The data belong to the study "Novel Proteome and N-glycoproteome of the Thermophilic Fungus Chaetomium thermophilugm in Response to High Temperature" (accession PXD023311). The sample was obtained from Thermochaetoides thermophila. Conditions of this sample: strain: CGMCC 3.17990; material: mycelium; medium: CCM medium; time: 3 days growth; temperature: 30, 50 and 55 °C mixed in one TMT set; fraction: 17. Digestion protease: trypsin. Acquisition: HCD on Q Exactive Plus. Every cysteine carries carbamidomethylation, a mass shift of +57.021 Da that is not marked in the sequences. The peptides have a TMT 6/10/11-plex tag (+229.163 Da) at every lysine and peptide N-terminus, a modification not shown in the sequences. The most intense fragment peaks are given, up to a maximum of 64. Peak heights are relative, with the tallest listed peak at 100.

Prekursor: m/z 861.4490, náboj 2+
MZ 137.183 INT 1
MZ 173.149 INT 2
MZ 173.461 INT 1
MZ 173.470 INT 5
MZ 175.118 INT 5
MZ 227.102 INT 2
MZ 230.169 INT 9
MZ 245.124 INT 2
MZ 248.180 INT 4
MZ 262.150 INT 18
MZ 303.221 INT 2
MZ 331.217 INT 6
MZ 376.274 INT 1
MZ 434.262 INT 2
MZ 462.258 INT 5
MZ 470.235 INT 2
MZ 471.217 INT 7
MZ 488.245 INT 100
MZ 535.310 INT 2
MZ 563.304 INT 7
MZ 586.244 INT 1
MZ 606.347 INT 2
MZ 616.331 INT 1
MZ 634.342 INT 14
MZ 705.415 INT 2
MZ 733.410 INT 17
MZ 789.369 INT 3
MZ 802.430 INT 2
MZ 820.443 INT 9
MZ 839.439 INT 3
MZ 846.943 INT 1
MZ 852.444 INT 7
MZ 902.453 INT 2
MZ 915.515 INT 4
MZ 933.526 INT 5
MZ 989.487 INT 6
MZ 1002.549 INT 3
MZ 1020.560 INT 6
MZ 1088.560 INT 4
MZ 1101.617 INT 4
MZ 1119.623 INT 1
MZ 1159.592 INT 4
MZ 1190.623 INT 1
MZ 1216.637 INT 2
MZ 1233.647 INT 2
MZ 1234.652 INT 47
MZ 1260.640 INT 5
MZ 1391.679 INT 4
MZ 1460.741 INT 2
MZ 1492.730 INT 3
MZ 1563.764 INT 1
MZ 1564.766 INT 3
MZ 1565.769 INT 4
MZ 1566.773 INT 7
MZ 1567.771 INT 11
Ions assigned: 175.118 [y1] | 262.150 [y2] | 488.245 [y4] | 789.369 [y7] | 902.453 [y8] | 989.487 [y9] | 1088.560 [y10] | 1159.592 [y11] | 1260.640 [y12] | 1391.679 [y13] | 331.217 [b1] | 462.258 [b2] | 563.304 [b3] | 634.342 [b4] | 733.410 [b5] | 820.443 [b6] | 933.526 [b7] | 1020.560 [b8] | 1119.623 [b9] | 1234.652 [b10] | 1460.741 [b12] | 245.124 [y2-NH3] | 470.235 [y4-H2O] | 471.217 [y4-NH3] | 586.244 [y5-NH3] | 616.331 [b4-H2O] | 802.430 [b6-H2O] | 915.515 [b7-H2O] | 1002.549 [b8-H2O] | 1101.617 [b9-H2O] | 1216.637 [b10-H2O] | 303.221 [a1] | 434.262 [a2] | 535.310 [a3] | 606.347 [a4] | 705.415 [a5] | 852.444 [p-H2O^2] | 227.102 [internal PE] | 230.169 [whole tag]
Peptide call: TMTAVSLSVDPESR
How sure: 99%
Elemental formula: C69[13C]4H125N18[15N]O26S
Calculated mass: 1720.8868 Da
Share of listed intensity explained: 87%
Cleavages seen: 12 of 13
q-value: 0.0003
Protein: Ornithine aminotransferase (CTHT_0070940, G0SFI4)
Taxon: Chaetomium thermophilum
Neutral mass: 1720.883 Da